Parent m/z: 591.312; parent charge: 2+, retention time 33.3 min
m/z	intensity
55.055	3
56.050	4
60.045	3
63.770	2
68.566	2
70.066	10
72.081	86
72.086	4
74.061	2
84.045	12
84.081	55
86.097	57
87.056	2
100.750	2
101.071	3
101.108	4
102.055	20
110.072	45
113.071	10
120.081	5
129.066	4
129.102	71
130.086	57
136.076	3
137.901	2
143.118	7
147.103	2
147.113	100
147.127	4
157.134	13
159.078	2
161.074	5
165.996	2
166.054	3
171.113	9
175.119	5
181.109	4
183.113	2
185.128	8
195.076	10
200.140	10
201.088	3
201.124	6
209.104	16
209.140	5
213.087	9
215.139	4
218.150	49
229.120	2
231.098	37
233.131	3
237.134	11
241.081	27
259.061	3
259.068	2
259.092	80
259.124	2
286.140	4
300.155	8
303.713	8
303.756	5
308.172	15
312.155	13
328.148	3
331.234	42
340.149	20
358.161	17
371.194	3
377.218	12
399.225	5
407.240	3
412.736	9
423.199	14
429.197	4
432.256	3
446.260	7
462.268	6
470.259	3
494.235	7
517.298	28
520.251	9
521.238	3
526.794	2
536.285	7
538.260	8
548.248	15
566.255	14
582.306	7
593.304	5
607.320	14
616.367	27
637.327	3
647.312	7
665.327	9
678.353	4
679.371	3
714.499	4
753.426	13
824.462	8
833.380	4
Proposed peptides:
  EEVAHVADLAK 99%
Mods: none
Elemental formula: C51H84N14O18
Share of listed intensity explained: 84%
Cleavages seen: 10 of 10
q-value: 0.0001
Taxon: Fructobacillus tropaeoli
Measured neutral mass: 1180.609 Da
Residues the ladder does not order: none
Explained peaks: [(72.081, "Imm-V"), (84.045, "Imm-E-H2O"), (84.081, "Imm-K-NH3"), (86.097, "Imm-L/I"), (101.108, "Imm-K"), (102.055, "a1"), (110.072, "Imm-H"), (129.102, "y1-H2O"), (130.086, "y1-NH3"), (143.118, "int VA-CO"), (147.113, "y1"), (157.134, "int LA-CO"), (171.113, "int VA"), (181.109, "int AH-CO"), (185.128, "int LA"), (200.140, "y2-H2O"), (201.124, "y2-NH3"), (209.104, "int AH"), (209.140, "int HV-CO"), (218.150, "y2"), (229.120, "int EV"), (231.098, "a2"), (237.134, "int HV"), (241.081, "b2-H2O"), (259.092, "b2"), (286.140, "int VAD"), (300.155, "int EVA"), (308.172, "int VAH"), (331.234, "y3"), (340.149, "b3-H2O"), (358.161, "b3"), (371.194, "int ADLA"), (377.218, "y7²⁺"), (399.225, "int VADL"), (407.240, "int VAHV"), (412.736, "y8²⁺"), (423.199, "int HVAD"), (429.197, "b4"), (446.260, "y4"), (462.268, "y9²⁺"), (517.298, "y5"), (526.794, "y10²⁺"), (538.260, "a5"), (548.248, "b5-H2O"), (566.255, "b5"), (582.306, "precursor-H2O²⁺"), (616.367, "y6"), (637.327, "a6"), (647.312, "b6-H2O"), (665.327, "b6"), (753.426, "y7"), (824.462, "y8"), (833.380, "b8-H2O")]

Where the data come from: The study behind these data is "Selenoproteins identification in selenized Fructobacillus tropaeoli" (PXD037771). The sample analysed here came from Fructobacillus tropaeoli. The sample: strain: CRL 2034; material: cell-free extract; medium: MRSf; time: 24 h growth; extract: size-exclusion chromatography selenium peak fraction, trypsin digest. Peptides were generated by digestion with trypsin. Acquired on Q Exactive HF with HCD.